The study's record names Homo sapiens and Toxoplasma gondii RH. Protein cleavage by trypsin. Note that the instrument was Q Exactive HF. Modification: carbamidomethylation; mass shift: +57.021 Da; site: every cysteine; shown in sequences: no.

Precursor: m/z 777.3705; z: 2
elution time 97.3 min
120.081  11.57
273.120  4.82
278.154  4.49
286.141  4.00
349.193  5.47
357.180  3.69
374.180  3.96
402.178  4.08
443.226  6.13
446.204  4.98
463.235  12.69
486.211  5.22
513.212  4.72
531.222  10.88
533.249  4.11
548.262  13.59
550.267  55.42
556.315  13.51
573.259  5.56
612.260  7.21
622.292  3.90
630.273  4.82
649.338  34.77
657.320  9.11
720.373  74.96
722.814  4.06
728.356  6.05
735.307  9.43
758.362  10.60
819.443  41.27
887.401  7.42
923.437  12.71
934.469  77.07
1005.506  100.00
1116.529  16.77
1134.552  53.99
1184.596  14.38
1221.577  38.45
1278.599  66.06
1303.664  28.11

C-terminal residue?
Lysine (K).

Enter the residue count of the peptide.
16 residues in total.

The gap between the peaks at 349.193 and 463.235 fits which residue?
Observed difference: 114.042. Matching residue: asparagine (N). Residue mass: 114.043.

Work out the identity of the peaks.
* 278.15 = y2 +MK
* 349.19 = y3 +A
* 463.24 = y4 +N
* 550.27 = y5 +S
* 649.34 = y6 +V
* 720.37 = y7 +A
* 819.44 = y8 +V
* 934.47 = y9 +D
* 1005.51 = y10 +A
* 1134.55 = y11 +E
* 1221.58 = y12 +S
* 1278.60 = y13 +G
* 446.20 = y4-NH3
* 1116.53 = y11-H2O
* 402.18 = b5-H2O
* 531.22 = b6-H2O
* 887.40 = b10-H2O
* 273.12 = internal SNA
* 286.14 = internal ADV
* 357.18 = internal ADVA
* 120.08 = F immonium

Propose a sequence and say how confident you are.
1) AGFGSEADVAVSNAMK (high)

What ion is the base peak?
At m/z 1005.506 the ion is y10, which denotes the last 10 residues (ADVAVSNAMK), charge 1+.

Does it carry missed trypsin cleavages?
There are none.

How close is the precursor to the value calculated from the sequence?
Since the calculated m/z is 777.3669, the error works out to +4.7 ppm.